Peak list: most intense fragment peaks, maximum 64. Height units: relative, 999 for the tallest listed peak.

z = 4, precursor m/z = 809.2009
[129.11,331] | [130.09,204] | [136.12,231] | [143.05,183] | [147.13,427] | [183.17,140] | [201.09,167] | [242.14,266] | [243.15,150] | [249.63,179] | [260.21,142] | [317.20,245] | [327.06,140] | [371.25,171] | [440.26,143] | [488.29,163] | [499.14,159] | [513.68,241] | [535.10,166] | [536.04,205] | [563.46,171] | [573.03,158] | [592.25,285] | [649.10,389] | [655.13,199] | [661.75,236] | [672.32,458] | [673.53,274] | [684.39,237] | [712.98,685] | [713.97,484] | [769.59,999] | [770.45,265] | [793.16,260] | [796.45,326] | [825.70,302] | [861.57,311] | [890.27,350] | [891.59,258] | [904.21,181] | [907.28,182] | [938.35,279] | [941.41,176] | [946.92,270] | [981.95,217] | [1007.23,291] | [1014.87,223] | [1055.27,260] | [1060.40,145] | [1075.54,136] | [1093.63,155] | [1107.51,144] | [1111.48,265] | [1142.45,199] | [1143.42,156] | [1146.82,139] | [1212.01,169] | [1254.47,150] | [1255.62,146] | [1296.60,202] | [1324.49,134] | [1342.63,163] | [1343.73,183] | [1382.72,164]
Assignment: KGTDRAAQIELLQLLAGIAEENNLGQGIAVK (prob. 0.99)
PTMs: none
Calculated mass: 3232.7779 Da
Mass error: -1.1 ppm
Bond coverage: 16 of 30
Residues whose order the peaks leave open: K1-I9, N22-L24, G25-I28, A29-V30
Peak identities:
[129.11,331] "y1-H2O+" | [130.09,204] "n/a" | [136.12,231] "n/a" | [143.05,183] "n/a" | [147.13,427] "y1+" | [183.17,140] "n/a" | [201.09,167] "n/a" | [242.14,266] "n/a" | [243.15,150] "n/a" | [249.63,179] "n/a" | [260.21,142] "n/a" | [317.20,245] "y3+" | [327.06,140] "n/a" | [371.25,171] "n/a" | [440.26,143] "n/a" | [488.29,163] "n/a" | [499.14,159] "n/a" | [513.68,241] "n/a" | [535.10,166] "n/a" | [536.04,205] "b10++" | [563.46,171] "n/a" | [573.03,158] "n/a" | [592.25,285] "b11++" | [649.10,389] "b12++" | [655.13,199] "n/a" | [661.75,236] "n/a" | [672.32,458] "y7+" | [673.53,274] "n/a" | [684.39,237] "n/a" | [712.98,685] "b13++" | [713.97,484] "n/a" | [769.59,999] "b14++" | [770.45,265] "n/a" | [793.16,260] "n/a" | [796.45,326] "n/a" | [825.70,302] "b15++" | [861.57,311] "b16++" | [890.27,350] "b17++" | [891.59,258] "n/a" | [904.21,181] "n/a" | [907.28,182] "n/a" | [938.35,279] "n/a" | [941.41,176] "b9+" | [946.92,270] "b18++" | [981.95,217] "b19++" | [1007.23,291] "n/a" | [1014.87,223] "n/a" | [1055.27,260] "n/a" | [1060.40,145] "n/a" | [1075.54,136] "n/a" | [1093.63,155] "n/a" | [1107.51,144] "n/a" | [1111.48,265] "b21++" | [1142.45,199] "y11+" | [1143.42,156] "y11+ M+1" | [1146.82,139] "n/a" | [1212.01,169] "n/a" | [1254.47,150] "n/a" | [1255.62,146] "n/a" | [1296.60,202] "b12+" | [1324.49,134] "n/a" | [1342.63,163] "y13+" | [1343.73,183] "n/a" | [1382.72,164] "n/a"

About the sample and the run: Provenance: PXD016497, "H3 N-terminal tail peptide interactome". The sample is from Xenopus laevis. The study asks why the histone variant H3.3, and in particular its serine 31, is required for Xenopus gastrulation. Biotinylated H3.3 N-terminal tail peptides (wild type, S31A, phospho-mimic S31D) were used as baits in pull-downs from interphase or mitotic Xenopus egg extracts to identify proteins attracted or repelled by the S31 change. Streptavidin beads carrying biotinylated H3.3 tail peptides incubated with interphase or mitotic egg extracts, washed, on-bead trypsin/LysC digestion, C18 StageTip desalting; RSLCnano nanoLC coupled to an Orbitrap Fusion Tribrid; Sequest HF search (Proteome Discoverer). The sample: material: egg extract; extract: biotinylated H3.3 N-terminal tail peptide pull-down, streptavidin beads. Digest: trypsin. Peptides were fragmented with HCD. Low-resolution MS/MS; allow 0.5 m/z on fragment masses.